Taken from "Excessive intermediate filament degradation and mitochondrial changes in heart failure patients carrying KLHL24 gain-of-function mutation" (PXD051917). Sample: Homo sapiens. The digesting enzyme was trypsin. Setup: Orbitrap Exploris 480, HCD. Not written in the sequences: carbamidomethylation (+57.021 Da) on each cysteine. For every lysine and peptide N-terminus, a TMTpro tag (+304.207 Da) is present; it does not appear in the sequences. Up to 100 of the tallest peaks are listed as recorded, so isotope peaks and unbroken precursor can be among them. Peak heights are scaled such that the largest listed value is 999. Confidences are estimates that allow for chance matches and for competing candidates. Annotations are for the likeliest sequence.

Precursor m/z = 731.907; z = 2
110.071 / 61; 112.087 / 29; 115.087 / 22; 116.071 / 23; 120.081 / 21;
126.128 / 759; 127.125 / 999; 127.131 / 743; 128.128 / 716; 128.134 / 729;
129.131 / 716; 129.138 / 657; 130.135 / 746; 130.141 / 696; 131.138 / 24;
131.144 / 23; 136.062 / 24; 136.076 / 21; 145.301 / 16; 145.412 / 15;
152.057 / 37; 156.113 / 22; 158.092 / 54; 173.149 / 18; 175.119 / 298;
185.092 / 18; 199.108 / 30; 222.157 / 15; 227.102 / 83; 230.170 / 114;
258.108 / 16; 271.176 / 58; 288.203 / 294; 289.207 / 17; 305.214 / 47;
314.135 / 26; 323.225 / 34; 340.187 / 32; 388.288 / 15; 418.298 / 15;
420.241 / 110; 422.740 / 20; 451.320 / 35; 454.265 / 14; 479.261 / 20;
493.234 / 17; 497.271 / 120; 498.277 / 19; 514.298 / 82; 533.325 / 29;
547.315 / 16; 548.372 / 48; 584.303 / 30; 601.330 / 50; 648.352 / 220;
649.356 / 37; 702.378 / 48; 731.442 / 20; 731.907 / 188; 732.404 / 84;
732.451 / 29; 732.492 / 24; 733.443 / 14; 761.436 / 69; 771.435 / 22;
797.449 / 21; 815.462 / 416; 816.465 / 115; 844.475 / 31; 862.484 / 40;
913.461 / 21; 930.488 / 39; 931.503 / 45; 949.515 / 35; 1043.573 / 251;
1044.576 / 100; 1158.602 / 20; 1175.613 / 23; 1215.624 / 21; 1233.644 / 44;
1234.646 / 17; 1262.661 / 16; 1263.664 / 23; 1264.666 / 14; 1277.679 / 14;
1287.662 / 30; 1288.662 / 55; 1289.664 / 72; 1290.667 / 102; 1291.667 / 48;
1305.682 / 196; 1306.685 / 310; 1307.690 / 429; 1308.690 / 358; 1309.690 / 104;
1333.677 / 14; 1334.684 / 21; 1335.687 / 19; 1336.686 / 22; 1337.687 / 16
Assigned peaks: y(1) +R at 175.119, y(2) +L at 288.203, y(4) +PE at 514.298, y(5) +S at 601.330, y(6) +T at 702.378, y(7) +I at 815.462, y(8) +D at 930.488, y(9) +L at 1043.573, b(1) +D at 420.241, b(2) +L at 533.325, b(3) +D at 648.352, b(4) +I at 761.436, b(5) +T at 862.484, b(6) +S at 949.515, b(8) +PE at 1175.613, y(1)-NH3 at 158.092, y(2)-NH3 at 271.176, y(4)-NH3 at 497.271, y(5)-NH3 at 584.303, y(7)-H2O at 797.449, y(8)-NH3 at 913.461, b(5)-H2O at 844.475, b(6)-H2O at 931.503, a(4) at 733.443, precursor²⁺ at 731.907, internal SP at 185.092, internal PE-CO at 199.108, internal PE at 227.102, internal SPE at 314.135, internal PEL at 340.187, Imm-R-NH3 at 112.087, whole tag at 305.214, reporter at 126.128, reporter at 127.125, reporter at 127.131, reporter at 128.128, reporter at 128.134, reporter at 129.131, reporter at 129.138, reporter at 130.135, reporter at 130.141, reporter at 131.138, reporter at 131.144, y(2) 13C at 289.207, y(4)-NH3 13C at 498.277, b(3) 13C at 649.356, precursor²⁺ 13C at 732.404, y(7) 13C at 816.465, y(9) 13C at 1044.576
Top candidate: DLDITSPELR (99%)
Mods: only the fixed ones
Elemental formula: C57[13C]7H108N14[15N]2O22
Theoretical neutral mass: 1461.8000 Da
Matched intensity: 79%
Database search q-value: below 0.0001
Protein match: E3 ubiquitin-protein ligase TRIM21 (TRIM21, P19474)
Species: Homo sapiens
Residues whose order the peaks leave open: P7-E8